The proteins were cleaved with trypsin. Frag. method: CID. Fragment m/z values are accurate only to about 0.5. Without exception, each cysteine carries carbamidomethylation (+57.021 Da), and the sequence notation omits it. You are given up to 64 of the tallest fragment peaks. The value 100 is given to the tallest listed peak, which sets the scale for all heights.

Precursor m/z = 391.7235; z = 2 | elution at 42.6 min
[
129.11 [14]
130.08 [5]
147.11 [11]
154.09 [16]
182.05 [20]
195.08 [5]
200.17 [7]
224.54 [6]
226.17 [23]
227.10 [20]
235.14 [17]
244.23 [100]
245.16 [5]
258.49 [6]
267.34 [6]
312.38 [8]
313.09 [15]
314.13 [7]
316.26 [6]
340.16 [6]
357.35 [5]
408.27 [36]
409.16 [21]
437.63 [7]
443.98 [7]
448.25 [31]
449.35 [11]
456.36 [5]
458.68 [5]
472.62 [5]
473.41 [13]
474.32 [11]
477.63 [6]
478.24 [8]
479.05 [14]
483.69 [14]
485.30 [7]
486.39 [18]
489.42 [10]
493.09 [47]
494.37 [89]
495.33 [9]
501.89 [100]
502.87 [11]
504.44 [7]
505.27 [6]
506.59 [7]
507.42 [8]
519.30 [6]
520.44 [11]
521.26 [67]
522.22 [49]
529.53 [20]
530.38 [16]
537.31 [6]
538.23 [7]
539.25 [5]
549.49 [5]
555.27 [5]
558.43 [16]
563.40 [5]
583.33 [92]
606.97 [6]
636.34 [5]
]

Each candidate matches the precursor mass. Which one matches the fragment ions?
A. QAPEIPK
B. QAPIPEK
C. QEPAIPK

(A)

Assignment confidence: 98%
Ions assigned:
| m/z | ion |
|---|---|
| 129.11 | y_1-H2O |
| 147.11 | y_1 |
| 182.05 | b_2-H2O |
| 200.17 | b_2 |
| 226.17 | y_2-H2O |
| 244.23 | y_2 |
| 357.35 | y_3 |
| 408.27 | b_4-H2O |
| 486.39 | y_4 |
| 521.26 | b_5-H2O |
| 583.33 | y_5 |